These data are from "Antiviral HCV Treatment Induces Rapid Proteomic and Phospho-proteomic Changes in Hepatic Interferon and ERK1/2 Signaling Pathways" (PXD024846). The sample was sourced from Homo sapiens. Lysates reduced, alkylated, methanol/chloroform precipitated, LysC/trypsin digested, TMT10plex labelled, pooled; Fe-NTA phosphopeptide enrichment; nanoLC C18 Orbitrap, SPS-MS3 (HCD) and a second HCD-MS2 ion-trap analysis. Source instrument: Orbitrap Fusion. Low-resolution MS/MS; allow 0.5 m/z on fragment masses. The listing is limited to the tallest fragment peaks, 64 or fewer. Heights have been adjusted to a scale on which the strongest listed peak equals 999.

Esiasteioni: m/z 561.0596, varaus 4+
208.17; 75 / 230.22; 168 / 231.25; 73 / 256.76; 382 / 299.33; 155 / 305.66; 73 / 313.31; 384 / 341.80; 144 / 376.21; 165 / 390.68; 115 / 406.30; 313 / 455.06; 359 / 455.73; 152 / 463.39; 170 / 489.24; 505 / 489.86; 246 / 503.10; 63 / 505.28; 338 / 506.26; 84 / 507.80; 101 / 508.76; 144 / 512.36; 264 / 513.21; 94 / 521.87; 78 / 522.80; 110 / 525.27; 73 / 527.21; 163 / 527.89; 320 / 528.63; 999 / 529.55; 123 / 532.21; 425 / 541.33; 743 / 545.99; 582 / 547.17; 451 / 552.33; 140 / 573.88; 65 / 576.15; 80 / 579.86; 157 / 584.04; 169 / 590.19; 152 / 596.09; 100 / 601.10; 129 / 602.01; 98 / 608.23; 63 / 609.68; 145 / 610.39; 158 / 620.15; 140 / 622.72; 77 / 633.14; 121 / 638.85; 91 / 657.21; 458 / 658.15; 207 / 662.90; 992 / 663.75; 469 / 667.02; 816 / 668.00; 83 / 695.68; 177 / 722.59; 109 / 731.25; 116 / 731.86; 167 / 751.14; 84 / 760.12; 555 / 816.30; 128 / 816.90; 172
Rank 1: (tmt)-RGS(ph)IGENQIK(tmt)DEK(tmt) (confidence 0.99)
Mods: a TMT 6/10/11-plex tag on the N-terminus, phosphorylation on S3, a TMT 6/10/11-plex tag on K10 and a TMT 6/10/11-plex tag on K13 | Precursor mass error: -1.9 ppm | Bond coverage: 9 of 12 | Measured neutral mass: 2240.209 Da | Order not shown by the fragments: R1-S3, N7-Q8
Fragment matches: b3-H3PO4^2 at 256.76 | b3^2 at 305.66 | b4-H3PO4^2 at 313.31 | b5-H3PO4^2 at 341.80 | y1 at 376.21 | b5^2 at 390.68 | b6-H3PO4^2 at 406.30 | b6^2 at 455.06 | b7-H3PO4^2 at 463.39 | y2 at 505.28 | y2 isotope at 506.26 | b7^2 or b3-H3PO4 at 512.36 | b8-H3PO4^2 at 527.21 | b10^3 at 541.33 | y5^2 at 545.99 | b8^2 at 576.15 | b9-H3PO4^2 at 584.04 | y3 at 620.15 | b12^3 at 622.72 | b9^2 at 633.14 | y7^2 at 667.02 | y9^2 at 760.12